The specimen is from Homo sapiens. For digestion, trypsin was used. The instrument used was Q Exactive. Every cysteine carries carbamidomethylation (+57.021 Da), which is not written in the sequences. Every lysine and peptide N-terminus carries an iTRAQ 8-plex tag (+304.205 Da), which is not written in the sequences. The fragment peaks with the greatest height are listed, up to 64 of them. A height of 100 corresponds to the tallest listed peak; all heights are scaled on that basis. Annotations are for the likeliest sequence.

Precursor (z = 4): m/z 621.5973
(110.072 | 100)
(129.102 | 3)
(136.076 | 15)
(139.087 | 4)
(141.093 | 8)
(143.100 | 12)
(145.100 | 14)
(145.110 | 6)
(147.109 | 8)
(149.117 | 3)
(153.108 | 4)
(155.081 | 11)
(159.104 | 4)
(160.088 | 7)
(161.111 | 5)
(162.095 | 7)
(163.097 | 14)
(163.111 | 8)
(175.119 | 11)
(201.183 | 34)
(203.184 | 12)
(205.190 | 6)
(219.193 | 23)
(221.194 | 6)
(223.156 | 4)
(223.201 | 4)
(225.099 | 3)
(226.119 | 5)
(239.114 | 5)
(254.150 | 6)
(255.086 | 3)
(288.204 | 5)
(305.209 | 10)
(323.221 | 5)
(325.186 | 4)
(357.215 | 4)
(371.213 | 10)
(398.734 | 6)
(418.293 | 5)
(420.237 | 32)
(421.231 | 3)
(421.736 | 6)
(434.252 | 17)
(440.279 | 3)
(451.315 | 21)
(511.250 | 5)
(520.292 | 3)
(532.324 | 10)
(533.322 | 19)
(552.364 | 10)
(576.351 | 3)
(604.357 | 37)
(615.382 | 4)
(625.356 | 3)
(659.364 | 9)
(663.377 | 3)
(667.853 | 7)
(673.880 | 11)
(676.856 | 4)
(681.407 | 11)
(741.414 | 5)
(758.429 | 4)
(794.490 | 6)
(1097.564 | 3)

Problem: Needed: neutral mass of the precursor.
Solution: The calculation (m/z − 1.00728) × 4 returns 2482.360 Da.

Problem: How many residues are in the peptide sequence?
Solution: It contains 18 residues.

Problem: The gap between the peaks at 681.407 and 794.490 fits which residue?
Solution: That is a gap of 113.083, so it matches leucine or isoleucine (L/I) (residue mass 113.084).

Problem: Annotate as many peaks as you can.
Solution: 110.072 [H immonium] | 155.081 [int. PG] | 225.099 [int. SH] | 239.114 [int. HT] | 254.150 [int. PGV] | 305.209 [cleaved tag] | 325.186 [int. PGVA] | 371.213 [b4²⁺] | 420.237 [b1] | 421.736 [b5²⁺] | 451.315 [y1] | 511.250 [int. PGVAAD] | 533.322 [b2] | 552.364 [y2] | 604.357 [b3] | 659.364 [y9²⁺] | 667.853 [b11-H2O²⁺] | 676.856 [b11²⁺] | 681.407 [y3] | 741.414 [b4] | 794.490 [y4]

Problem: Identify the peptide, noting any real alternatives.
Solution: DIAHTPGVAADLSHIETK (secure, 99%)

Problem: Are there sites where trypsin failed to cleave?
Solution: No missed sites.

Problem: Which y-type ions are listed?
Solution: y1, y2, y3, y4 and y9.